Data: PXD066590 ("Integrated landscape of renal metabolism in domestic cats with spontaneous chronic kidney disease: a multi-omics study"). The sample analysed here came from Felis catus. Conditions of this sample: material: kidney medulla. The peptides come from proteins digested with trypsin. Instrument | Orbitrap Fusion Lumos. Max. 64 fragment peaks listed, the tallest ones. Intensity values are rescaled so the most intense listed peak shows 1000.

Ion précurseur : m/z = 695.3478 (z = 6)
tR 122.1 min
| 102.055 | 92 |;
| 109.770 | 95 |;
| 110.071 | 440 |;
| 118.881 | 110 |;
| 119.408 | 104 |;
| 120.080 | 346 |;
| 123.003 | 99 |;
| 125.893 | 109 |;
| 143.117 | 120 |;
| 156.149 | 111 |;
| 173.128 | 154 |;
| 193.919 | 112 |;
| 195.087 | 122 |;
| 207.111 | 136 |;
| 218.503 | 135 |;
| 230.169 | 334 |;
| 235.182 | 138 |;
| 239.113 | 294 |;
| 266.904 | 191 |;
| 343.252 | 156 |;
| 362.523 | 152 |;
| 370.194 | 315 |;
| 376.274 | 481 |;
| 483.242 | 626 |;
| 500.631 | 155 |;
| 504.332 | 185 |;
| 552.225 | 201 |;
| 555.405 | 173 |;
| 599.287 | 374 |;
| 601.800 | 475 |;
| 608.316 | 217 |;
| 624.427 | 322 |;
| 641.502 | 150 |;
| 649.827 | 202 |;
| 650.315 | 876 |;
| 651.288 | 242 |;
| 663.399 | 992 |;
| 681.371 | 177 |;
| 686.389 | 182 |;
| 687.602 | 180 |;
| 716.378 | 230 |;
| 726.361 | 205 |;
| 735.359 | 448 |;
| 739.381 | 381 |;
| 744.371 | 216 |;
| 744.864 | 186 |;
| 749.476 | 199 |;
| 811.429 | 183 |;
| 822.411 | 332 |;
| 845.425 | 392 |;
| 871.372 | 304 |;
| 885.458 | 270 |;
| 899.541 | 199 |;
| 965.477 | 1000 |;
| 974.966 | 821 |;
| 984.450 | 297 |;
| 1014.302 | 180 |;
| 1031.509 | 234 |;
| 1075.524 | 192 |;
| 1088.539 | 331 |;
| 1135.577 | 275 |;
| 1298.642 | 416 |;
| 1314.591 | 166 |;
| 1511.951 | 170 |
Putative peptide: THSDSK[+229.1629]PYGPTSVGLDFSLPGMEHVYGIPEHAENLR
Confidence: high
Mods: a TMT 6/10/11-plex tag on K6
Chemical formula: C182[13C]4H281N48[15N]O58S
Calculated mass: 4166.0370 Da
Explained intensity: 50%
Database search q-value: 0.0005
Source protein: Glucosidase II alpha subunit (GANAB, A0ABI8ARR4)
Observed mass: 4166.043 Da
Ions assigned:
y6: 739.381
y6++: 370.194
y8 +PE: 965.477
y8++: 483.242
y10 +GI: 1135.577
y11 +Y: 1298.642
y11++: 649.827
y17++: 974.966
y17+++: 650.315
y18++ +L: 1031.509
b2 +TH: 239.113
b6: 885.458
b9++ +PYG: 601.800
b12++ +PTS: 744.371
b14++ +VG: 822.411
b12-H2O++: 735.359
int(PGMEH): 552.225
int(PGMEHV): 651.288
imm E: 102.055
imm H: 110.071
imm F: 120.080
whole tag: 230.169